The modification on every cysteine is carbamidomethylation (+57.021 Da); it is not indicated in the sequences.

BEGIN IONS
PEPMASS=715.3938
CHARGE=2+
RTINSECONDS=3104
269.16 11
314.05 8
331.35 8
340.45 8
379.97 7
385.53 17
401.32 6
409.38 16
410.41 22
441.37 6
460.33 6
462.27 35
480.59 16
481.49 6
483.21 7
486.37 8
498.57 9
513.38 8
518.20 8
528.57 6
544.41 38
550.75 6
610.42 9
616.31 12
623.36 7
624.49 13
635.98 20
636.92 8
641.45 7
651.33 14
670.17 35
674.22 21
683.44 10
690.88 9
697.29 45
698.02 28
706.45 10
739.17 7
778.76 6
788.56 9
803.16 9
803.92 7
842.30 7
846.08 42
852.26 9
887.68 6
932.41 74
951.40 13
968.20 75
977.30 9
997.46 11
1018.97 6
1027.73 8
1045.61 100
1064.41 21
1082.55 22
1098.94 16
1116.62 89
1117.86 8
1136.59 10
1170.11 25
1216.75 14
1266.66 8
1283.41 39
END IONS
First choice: AGNAALEEIVMALK
Confidence: very strong, 99%
Explained intensity: 47%
Bonds covered: 9 of 13
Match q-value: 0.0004
Stretches of unproven order: A1-G2, N3-A4, I9-V10, A12-L13
Annotated peaks: y3 331.35, y4 462.27, y6 674.22, y7 803.16, y8 932.41, y9 1045.61, y10 1116.62, y12(2+) 651.33, b4 314.05, b10 968.20, b13 1283.41, b8-NH3 739.17, b9-NH3 852.26, b10-NH3 951.40, b11-NH3 1082.55, b13-NH3 1266.66, p-H2O(2+) 706.45

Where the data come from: The study covers Acetobacterium wieringae and Anaerotignum neopropionicum DSM 3847. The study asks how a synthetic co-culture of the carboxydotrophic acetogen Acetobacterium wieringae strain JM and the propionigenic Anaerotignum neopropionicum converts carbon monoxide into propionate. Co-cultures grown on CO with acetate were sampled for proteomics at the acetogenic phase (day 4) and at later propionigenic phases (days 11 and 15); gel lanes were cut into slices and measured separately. Sample details: strain: Acetobacterium wieringae strain JM + Anaerotignum neopropionicum DSM 3847; material: cell pellet; treatment: carbon monoxide with 20 mM acetate; medium: basal medium with 1 mM formate, 0.1 g/L yeast extract, 20 mM acetate, CO/N2/CO2 (50:30:20) headspace; time: day 15; extract: SDS lysate, in-gel trypsin digest; fraction: gel slice 1. The proteins had been digested by trypsin. Instrument: LTQ Orbitrap (fragmentation by CID). Fragment m/z values are accurate only to about 0.5.